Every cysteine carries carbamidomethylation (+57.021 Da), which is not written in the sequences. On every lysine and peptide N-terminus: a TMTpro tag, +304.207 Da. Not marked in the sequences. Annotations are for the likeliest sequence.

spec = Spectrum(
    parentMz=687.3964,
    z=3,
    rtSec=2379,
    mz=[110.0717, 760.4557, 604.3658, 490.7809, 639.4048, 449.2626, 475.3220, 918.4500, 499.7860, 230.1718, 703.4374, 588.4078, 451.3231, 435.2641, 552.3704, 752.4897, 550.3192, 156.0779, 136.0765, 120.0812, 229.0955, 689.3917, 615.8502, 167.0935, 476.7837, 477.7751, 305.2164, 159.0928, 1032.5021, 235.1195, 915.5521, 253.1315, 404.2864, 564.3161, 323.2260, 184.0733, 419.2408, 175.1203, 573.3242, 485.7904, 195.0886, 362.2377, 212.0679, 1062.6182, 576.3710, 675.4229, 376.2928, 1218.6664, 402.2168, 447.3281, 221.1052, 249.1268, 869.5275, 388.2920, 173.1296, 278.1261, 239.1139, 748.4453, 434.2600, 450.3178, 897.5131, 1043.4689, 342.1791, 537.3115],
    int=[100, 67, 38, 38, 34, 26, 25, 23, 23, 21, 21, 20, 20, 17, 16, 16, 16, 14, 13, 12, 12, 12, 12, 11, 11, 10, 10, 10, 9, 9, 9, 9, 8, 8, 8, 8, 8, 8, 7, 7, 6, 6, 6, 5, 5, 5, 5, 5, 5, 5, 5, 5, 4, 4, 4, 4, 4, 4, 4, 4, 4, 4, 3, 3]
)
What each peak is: immonium H = 110.0717; immonium F = 120.0812; immonium Y = 136.0765; int GH-CO = 167.0935; int GH = 195.0886; int HT-H2O = 221.1052; int HT = 239.1139; int TF = 249.1268; cleaved tag = 305.2164; b1+ = 362.2377; a2+ = 447.3281; b6++ = 449.2626; y1+ = 451.3231; b2+ = 475.3220; b7-H2O++ = 490.7809; b7++ = 499.7860; y2+ = 552.3704; b8-H2O++ = 564.3161; b8++ = 573.3242; a3+ = 576.3710; b3+ = 604.3658; y3+ = 639.4048; b4+ = 703.4374; y4+ = 752.4897; b5+ = 760.4557; b6+ = 897.5131; y5+ = 915.5521; y6+ = 1062.6182
Hits:
1) GIEVGHTFYLSTK, probability 99%
Mods: only the fixed ones
Calculated monoisotopic mass: 2059.1599 Da
Matched intensity: 63%
Backbone bonds with an ion: 12 of 12
Source protein: Probable proline--tRNA ligase, mitochondrial (Pars2, Q8CFI5)
Protein positions: 304-316
Organism: Mus musculus
Neutral mass: 2059.167 Da
Order not shown by the fragments: none

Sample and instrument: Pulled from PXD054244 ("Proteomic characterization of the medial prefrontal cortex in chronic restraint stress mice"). The sample under study is from Mus musculus. Recorded for this sample: material: medial prefrontal cortex. Cleaved with trypsin. Acquisition instrument: Orbitrap Fusion Lumos.